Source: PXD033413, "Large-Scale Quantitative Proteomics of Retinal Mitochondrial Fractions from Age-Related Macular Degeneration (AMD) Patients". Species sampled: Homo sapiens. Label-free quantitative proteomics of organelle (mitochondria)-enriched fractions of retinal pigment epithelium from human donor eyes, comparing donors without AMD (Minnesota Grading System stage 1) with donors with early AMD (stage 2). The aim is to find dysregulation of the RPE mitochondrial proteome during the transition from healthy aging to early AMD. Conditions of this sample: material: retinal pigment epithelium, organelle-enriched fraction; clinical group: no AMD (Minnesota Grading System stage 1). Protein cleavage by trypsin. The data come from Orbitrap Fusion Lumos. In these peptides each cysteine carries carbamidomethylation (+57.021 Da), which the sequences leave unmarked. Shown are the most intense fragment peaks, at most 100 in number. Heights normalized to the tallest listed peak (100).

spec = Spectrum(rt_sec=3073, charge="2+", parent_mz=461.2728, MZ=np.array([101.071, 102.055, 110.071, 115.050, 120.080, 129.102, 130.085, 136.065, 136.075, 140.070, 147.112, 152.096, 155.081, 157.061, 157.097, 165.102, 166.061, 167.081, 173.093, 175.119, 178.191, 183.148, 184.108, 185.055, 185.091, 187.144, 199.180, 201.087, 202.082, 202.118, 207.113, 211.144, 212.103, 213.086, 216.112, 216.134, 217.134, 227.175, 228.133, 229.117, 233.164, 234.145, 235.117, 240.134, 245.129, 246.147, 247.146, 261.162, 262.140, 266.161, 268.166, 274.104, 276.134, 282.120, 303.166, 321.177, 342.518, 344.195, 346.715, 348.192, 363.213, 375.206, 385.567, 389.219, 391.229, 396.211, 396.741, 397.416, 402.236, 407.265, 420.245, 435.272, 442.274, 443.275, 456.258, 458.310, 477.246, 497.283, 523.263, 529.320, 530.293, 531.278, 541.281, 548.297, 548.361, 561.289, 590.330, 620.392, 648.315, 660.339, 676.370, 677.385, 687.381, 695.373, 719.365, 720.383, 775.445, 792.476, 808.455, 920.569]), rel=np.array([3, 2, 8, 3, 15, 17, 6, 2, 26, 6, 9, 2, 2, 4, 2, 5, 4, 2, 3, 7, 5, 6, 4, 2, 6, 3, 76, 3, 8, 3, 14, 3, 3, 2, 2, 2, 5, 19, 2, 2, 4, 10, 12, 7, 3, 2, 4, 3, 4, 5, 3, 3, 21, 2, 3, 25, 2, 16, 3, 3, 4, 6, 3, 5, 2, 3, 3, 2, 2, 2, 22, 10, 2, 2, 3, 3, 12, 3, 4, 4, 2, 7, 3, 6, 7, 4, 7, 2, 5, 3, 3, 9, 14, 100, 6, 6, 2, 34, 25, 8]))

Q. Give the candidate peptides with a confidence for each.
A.
1. IIFQVSSK - 0.99

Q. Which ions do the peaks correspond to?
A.
mz,ion
101.071,Q immonium
120.080,F immonium
129.102,y1-H2O
130.085,y1-NH3
147.112,y1
199.180,a2
216.134,y2-H2O
227.175,b2
228.133,QV internal
233.164,IF-CO internal
234.145,y2
261.162,IF internal
276.134,FQ internal
303.166,y3-H2O
321.177,y3
348.192,y6^2+
375.206,FQV internal
389.219,IFQ internal
402.236,y4-H2O
420.245,y4
530.293,y5-H2O
531.278,y5-NH3
695.373,y6
808.455,y7

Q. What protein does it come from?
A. Mitochondrial coenzyme A transporter SLC25A42 (SLC25A42, Q86VD7), residues 59 to 66.